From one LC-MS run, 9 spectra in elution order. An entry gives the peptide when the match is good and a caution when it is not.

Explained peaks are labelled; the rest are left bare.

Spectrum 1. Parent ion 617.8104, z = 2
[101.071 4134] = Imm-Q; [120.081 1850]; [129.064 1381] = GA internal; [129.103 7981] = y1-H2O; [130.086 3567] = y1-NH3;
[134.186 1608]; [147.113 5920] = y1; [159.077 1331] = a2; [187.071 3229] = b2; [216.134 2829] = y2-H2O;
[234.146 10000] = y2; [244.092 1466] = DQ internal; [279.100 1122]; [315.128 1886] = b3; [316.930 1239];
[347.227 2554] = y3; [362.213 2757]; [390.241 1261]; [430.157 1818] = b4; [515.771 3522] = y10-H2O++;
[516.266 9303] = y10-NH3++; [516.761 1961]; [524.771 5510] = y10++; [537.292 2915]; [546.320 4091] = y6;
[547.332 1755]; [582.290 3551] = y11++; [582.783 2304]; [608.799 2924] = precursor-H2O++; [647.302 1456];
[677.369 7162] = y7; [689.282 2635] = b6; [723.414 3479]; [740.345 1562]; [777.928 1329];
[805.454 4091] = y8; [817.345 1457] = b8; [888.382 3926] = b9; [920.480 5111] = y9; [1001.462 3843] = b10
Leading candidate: ADQDKMGAALSK
Match confidence: secure
Modifications: none
Intensity explained: 80%

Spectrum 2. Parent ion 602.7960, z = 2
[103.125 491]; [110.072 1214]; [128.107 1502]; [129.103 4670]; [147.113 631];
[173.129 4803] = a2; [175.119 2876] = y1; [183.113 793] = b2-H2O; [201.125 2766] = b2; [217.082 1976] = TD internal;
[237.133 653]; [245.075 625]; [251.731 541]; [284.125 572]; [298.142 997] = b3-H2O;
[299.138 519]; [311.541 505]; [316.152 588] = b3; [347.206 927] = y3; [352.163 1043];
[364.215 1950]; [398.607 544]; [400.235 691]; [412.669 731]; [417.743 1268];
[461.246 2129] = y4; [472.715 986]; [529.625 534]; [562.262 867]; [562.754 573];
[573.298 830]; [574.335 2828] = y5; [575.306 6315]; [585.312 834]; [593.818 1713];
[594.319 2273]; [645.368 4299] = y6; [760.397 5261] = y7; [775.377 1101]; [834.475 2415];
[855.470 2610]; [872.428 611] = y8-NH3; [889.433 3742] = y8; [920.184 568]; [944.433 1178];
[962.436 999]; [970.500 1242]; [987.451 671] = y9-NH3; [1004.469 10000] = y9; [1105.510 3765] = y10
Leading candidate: VTDEDALNTAR
Match confidence: secure
Modifications: none
Intensity explained: 53%

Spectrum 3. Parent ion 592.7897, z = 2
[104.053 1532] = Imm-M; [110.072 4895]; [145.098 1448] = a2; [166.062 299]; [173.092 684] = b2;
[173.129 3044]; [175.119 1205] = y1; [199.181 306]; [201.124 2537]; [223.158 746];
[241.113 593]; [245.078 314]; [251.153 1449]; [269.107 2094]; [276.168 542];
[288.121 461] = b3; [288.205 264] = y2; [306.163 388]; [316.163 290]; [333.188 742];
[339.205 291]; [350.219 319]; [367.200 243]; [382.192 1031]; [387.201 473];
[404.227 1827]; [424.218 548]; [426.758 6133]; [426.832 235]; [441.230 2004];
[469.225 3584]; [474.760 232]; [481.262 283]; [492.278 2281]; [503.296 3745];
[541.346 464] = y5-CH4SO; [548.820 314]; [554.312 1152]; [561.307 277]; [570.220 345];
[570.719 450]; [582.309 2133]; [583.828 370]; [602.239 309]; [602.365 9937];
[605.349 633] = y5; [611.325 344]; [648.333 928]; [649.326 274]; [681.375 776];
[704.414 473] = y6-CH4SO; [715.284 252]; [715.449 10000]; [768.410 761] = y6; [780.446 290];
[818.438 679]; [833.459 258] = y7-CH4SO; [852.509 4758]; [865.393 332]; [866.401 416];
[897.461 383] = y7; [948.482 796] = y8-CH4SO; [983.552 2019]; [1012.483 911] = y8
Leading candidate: TADEYGM[+15.9949]LLR
Match confidence: probable
Modifications: oxidation on M7
Intensity explained: 12%
Likely co-fragmented peptide: SLMHLVVAGTR, charge 2, m/z 592.34; its peaks: b2 = 201.12, y2 = 276.17, y3 = 333.19, y4 = 404.23, b4 = 469.23, y5 = 503.30, b5 = 582.31, y6 = 602.37, y7 = 715.45, b7 = 780.45, y8 = 852.51, y9 = 983.55

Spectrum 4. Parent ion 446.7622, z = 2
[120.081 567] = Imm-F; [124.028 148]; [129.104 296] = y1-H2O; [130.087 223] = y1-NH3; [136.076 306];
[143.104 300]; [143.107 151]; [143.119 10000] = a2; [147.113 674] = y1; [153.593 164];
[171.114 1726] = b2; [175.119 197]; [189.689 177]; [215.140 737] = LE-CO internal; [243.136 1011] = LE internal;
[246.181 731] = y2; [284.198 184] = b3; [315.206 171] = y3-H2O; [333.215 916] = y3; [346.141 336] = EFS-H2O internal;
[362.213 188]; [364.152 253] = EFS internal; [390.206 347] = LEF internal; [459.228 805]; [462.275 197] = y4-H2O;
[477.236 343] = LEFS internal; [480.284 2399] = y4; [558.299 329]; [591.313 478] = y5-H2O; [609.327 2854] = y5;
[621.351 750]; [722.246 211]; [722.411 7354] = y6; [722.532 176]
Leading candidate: GLLEFSVK
Match confidence: uncertain
Lower-ranked matches: GILEFSVK - uncertain
Leucine and isoleucine cannot be told apart here.

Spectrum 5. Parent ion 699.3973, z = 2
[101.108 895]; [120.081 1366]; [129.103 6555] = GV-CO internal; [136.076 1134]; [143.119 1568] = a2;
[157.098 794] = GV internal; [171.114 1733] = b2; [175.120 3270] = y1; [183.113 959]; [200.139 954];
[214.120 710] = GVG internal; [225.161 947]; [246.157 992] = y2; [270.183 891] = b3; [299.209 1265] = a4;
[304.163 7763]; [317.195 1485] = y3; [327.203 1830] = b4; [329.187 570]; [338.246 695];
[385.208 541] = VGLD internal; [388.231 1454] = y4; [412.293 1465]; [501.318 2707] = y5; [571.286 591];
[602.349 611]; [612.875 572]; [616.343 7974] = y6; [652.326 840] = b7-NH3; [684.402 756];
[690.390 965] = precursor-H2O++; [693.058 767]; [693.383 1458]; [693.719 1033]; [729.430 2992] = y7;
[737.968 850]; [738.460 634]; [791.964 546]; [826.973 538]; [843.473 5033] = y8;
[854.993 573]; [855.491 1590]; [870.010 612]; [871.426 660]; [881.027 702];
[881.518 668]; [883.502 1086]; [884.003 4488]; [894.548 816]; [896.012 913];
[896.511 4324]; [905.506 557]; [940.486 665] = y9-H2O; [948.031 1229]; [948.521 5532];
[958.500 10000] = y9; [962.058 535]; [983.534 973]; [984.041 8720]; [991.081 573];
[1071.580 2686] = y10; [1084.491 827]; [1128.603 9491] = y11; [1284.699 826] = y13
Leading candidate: LGVGLDNIDLAAAR
Match confidence: secure
Modifications: none
Intensity explained: 53%

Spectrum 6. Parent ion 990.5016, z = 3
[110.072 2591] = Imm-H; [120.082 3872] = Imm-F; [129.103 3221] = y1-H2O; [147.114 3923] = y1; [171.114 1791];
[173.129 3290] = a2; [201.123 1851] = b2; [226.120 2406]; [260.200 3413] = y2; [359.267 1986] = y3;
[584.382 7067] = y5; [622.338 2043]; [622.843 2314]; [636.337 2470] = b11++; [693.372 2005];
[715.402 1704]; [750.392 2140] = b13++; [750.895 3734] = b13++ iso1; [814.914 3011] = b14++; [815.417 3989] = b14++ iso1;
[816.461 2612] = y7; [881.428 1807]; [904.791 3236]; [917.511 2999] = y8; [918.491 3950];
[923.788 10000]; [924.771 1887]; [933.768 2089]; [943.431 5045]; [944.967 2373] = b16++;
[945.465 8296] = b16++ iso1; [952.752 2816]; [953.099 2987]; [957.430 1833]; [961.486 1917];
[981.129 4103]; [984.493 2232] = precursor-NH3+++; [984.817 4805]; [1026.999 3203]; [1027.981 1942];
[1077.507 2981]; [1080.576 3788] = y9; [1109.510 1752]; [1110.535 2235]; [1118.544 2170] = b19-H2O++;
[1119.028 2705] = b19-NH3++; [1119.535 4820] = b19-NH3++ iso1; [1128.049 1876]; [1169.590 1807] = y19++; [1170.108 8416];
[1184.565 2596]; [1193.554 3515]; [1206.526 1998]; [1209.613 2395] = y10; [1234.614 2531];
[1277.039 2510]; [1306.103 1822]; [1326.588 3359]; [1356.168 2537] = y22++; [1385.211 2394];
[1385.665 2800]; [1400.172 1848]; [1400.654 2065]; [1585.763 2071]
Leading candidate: SLGPFEPHRLHLDEMEYTTMPQVLK with an M+1 precursor
Match confidence: probable
Modifications: none
Intensity explained: 44%

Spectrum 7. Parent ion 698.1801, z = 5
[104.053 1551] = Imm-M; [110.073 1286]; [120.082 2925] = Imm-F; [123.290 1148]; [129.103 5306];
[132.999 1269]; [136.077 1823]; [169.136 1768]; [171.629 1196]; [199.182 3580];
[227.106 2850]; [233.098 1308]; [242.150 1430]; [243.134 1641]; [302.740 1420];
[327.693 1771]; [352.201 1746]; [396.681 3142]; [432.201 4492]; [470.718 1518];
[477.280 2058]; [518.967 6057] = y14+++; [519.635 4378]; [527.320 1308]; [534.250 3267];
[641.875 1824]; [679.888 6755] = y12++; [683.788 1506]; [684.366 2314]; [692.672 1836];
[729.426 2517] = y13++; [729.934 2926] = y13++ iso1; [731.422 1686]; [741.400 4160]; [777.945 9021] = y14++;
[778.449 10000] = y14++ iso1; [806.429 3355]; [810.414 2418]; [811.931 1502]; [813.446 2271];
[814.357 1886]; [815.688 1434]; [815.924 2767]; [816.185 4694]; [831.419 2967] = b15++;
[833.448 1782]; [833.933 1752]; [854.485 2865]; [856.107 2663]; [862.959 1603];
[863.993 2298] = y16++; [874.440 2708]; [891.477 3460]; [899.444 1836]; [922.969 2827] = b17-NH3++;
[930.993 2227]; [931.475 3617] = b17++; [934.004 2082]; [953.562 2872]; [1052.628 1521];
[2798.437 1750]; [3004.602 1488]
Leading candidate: DFSKPVGEVMTKDNLVTAPVGTTLEQAKEILR
Match confidence: uncertain

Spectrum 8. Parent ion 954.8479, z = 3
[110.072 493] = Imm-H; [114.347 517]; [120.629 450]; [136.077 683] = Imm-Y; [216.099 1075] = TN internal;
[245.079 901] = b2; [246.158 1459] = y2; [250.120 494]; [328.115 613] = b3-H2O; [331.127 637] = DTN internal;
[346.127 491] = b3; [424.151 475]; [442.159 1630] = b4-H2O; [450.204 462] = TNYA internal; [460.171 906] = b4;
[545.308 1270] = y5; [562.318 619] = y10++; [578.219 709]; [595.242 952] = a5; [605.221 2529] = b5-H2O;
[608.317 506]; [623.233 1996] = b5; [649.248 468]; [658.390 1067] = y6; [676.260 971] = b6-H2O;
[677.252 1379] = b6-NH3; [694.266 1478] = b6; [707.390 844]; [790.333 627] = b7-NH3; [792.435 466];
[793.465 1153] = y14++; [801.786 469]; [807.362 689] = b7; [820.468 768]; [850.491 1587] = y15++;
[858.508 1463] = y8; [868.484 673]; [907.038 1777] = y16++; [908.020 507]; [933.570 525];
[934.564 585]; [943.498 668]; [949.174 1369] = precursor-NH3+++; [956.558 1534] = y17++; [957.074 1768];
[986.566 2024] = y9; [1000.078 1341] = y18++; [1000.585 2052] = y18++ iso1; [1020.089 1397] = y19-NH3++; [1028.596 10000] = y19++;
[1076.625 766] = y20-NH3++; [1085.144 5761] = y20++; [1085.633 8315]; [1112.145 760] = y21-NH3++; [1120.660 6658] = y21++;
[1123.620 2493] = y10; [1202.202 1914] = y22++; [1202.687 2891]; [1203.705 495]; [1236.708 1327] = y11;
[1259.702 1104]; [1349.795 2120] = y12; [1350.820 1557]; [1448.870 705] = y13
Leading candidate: EDTNYALGSVLNHVLLHQTVIGLEAR
Match confidence: secure
Modifications: none
Intensity explained: 74%

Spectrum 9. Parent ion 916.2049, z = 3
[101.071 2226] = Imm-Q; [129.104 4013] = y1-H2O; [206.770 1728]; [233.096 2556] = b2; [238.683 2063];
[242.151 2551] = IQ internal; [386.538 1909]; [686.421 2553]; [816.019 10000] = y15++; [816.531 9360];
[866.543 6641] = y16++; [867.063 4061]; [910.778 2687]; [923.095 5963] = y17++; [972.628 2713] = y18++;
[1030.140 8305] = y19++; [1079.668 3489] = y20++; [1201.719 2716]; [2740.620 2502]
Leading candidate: MTIQDVDVITPQVLINIRPVVAAIK
Match confidence: probable
Modifications: none
Intensity explained: 62%

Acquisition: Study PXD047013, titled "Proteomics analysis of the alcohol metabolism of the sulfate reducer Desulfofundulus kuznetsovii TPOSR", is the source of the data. Organism: Desulfofundulus sp. TPOSR. Conditions of this sample: strain: TPOSR (DSM 110707); genome: GCF_011393055.1; material: cells; treatment: lactate (20 mM) as electron donor; time: mid-exponential phase. The protein sample was treated with trypsin for digestion. Fragment spectra were generated by HCD and measured on Orbitrap Exploris 480.